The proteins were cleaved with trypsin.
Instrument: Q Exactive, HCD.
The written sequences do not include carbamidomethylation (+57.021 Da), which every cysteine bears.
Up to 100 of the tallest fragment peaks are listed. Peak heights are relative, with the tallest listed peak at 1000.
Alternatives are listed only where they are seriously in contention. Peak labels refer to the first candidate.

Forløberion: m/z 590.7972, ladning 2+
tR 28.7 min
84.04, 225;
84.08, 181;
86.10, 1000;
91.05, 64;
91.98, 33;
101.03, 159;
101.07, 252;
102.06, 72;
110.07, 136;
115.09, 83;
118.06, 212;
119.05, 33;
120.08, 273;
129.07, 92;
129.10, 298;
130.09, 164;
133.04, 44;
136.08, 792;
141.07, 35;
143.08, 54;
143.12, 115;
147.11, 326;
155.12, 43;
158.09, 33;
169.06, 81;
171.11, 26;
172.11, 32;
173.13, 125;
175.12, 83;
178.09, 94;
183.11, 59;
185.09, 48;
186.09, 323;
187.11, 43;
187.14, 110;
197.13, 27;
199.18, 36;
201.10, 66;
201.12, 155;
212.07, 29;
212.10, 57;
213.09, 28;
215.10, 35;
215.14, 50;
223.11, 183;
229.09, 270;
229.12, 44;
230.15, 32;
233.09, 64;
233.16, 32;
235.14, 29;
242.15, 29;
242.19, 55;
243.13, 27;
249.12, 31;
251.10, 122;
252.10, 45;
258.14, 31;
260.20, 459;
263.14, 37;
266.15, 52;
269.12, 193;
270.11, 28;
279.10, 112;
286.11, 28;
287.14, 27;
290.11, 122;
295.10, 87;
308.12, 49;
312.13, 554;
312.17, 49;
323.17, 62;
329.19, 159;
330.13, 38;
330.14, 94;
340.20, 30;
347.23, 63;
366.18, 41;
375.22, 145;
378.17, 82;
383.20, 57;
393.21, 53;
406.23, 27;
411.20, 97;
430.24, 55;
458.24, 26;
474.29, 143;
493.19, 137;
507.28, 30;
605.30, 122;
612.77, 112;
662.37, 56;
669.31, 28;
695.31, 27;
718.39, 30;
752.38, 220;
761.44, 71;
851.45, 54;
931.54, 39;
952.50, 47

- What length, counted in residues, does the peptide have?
  Peptide length = 10 residues.

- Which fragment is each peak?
  y1 +K at 147.11, y2 +L at 260.20, y3 +D at 375.22, y4 +V at 474.29, y6 +YD at 752.38, y7 +V at 851.45, y8 +T at 952.50, b1 +(carb)-G at 101.03, b2 +Q at 229.09, b3 +T at 330.14, y1-H2O at 129.10, y1-NH3 at 130.09, y2-H2O at 242.19, b2-NH3 at 212.07, b3-H2O at 312.13, b4-H2O at 411.20, a2 at 201.10, int. TV-CO at 173.13, int. TV-H2O at 183.11, int. DV-CO at 187.11, int. TV at 201.12, int. DV at 215.10, int. DL at 229.12, int. VY-CO at 235.14, int. YD-CO at 251.10, int. VY at 263.14, int. YD at 279.10, int. DVD at 330.13, int. VYD at 378.17, int. YDVD at 493.19, Q-NH3 immonium at 84.04, K-NH3 immonium at 84.08, L/I immonium at 86.10, Q immonium at 101.07, Y immonium at 136.08

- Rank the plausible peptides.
  #1 (carb)-GQTVYDVDLK 90%

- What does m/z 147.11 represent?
  The peak at m/z 147.11 comes from y1, that is, the last residue (K), charge 1+.

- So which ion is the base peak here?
  m/z 86.10 is assigned as L/I immonium, that is, the immonium ion of leucine or isoleucine.

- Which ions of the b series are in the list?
  b1, b2 and b3.

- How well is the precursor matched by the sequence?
  The theoretical m/z is 590.7959, which gives an error of +2.3 ppm.